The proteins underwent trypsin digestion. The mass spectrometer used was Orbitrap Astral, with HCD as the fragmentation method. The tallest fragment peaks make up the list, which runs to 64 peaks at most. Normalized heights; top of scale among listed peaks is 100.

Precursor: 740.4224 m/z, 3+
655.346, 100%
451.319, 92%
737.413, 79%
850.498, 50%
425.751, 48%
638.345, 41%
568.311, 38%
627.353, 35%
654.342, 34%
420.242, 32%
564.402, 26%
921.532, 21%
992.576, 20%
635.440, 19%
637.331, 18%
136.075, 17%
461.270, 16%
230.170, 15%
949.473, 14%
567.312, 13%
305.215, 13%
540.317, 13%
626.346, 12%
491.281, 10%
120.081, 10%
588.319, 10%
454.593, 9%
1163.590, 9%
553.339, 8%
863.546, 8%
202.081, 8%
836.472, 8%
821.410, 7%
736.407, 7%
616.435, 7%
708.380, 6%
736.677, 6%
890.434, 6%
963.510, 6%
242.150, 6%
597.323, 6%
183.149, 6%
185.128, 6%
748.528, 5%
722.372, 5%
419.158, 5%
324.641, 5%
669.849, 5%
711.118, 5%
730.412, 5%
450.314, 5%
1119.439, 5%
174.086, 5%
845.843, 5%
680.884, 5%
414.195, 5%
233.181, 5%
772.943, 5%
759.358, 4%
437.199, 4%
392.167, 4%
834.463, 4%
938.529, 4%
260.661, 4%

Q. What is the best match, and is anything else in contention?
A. {"[TMTpro]-ADFVLAANSYDLAIK[TMTpro]": "confident"}

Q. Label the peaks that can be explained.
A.
* 451.32 = y1
* 564.40 = y2
* 635.44 = y3
* 748.53 = y4
* 863.55 = y5
* 491.28 = b2
* 638.35 = b3
* 737.41 = b4
* 850.50 = b5
* 921.53 = b6
* 992.58 = b7
* 120.08 = imm. F
* 136.08 = imm. Y
* 305.22 = intact tag

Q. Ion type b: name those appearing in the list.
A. b2, b3, b4, b5, b6 and b7.

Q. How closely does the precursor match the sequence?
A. That is an error of -1.8 ppm, since the calculated m/z is 740.4238.

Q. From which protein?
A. Peptidyl-prolyl cis-trans isomerase FKBP8 (FKBP8, Q14318), residues 235 to 249.

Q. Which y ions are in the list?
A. y1, y2, y3, y4 and y5.